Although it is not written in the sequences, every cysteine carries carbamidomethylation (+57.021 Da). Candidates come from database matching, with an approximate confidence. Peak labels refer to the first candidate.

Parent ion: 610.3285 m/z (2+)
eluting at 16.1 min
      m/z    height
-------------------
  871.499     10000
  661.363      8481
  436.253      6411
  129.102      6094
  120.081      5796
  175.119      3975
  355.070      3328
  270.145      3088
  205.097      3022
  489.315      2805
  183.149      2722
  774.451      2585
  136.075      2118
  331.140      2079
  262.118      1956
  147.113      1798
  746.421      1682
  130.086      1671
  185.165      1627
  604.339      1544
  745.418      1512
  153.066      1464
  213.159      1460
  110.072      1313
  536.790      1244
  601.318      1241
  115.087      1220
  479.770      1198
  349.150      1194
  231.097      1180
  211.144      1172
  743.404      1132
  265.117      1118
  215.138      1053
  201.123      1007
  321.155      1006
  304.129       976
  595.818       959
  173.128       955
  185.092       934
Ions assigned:
147.113	y_1
489.315	y_4
604.339	y_5
661.363	y_6
774.451	y_7
871.499	y_8
436.253	y_8^2+
479.770	y_9^2+
536.790	y_11^2+
205.097	b_2
262.118	b_3
349.150	b_4
129.102	y_1-18
130.086	y_1-17
331.140	b_4-18
321.155	a_4
601.318	parent-18^2+
183.149	int. PI-28
185.092	int. SP
211.144	int. PI
120.081	imm F
Assignment: FGGSPIGN[Deamidated]SRVK (prob. 98%)
Formula: C53H86N16O17
Monoisotopic mass: 1218.6357 Da
Precursor mass error: +5.5 ppm
Bond coverage: 9 of 11
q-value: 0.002
Precursor neutral mass: 1218.642 Da

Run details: Ancient human dental calculus specimens were analysed to compare how the demineralisation acid (EDTA or HCl) and the protein extraction method (ultrafiltration, acetone precipitation or SP3 magnetic beads) affect recovered proteome complexity and sequence coverage. Soluble and insoluble (GuHCl) protein fractions were processed separately or pooled, with extraction blanks run alongside. Sample details: organism: Homo sapiens; material: ancient dental calculus; protein fraction: insoluble (GuHCl). The proteins were cleaved with trypsin.